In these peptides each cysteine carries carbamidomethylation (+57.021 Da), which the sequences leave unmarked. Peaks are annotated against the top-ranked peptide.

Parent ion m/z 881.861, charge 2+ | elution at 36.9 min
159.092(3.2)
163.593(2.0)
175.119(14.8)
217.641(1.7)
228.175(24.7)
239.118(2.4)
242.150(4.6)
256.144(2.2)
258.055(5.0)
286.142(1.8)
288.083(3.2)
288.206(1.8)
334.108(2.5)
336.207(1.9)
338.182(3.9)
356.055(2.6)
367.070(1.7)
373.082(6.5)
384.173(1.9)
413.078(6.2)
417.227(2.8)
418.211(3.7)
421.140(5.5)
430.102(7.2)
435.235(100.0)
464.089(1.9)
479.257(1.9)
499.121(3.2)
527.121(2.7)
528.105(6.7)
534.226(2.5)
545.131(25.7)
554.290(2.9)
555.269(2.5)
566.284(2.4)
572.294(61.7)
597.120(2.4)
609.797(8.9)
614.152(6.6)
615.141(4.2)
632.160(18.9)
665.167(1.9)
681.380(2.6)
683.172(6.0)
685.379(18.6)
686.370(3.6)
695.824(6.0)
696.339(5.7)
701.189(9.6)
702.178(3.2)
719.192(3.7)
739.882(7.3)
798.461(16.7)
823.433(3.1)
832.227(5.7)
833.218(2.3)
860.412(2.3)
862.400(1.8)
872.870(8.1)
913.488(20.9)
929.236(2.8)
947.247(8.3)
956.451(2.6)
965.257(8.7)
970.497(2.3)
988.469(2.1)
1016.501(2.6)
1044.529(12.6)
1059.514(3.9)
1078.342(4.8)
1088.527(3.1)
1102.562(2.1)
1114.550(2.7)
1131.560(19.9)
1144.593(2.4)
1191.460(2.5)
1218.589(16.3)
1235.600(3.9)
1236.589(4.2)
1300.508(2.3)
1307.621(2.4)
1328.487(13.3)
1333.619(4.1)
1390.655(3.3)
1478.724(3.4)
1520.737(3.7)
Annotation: {"175.119": "y1", "338.182": "y2", "435.235": "y3", "572.294": "y4", "685.379": "y5", "798.461": "y6", "913.488": "y7", "1044.529": "y8", "1131.560": "y9", "566.284": "y9²⁺", "1218.589": "y10", "609.797": "y10²⁺", "1333.619": "y11", "695.824": "y12²⁺", "258.055": "b2", "373.082": "b3", "430.102": "b4", "545.131": "b5", "632.160": "b6", "719.192": "b7", "965.257": "b9", "1078.342": "b10", "1328.487": "b12", "417.227": "y3-H2O", "418.211": "y3-NH3", "555.269": "y4-NH3", "356.055": "b3-NH3", "413.078": "b4-NH3", "527.121": "b5-H2O", "528.105": "b5-NH3", "614.152": "b6-H2O", "615.141": "b6-NH3", "701.189": "b7-H2O", "832.227": "b8-H2O", "947.247": "b9-H2O", "288.083": "DGD internal", "334.108": "SMD internal", "421.140": "DSSM internal", "479.257": "DLIH internal"}
Peptide: CN[Ammonia-loss]DGDSSMDLIHPYR, 0.75

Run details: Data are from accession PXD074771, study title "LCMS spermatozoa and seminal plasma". Organism of origin: Equus caballus. Sample conditions: material: spermatozoa (semen pellet). The digesting enzyme was trypsin. Mass spectrometer Q Exactive HF, fragmentation HCD.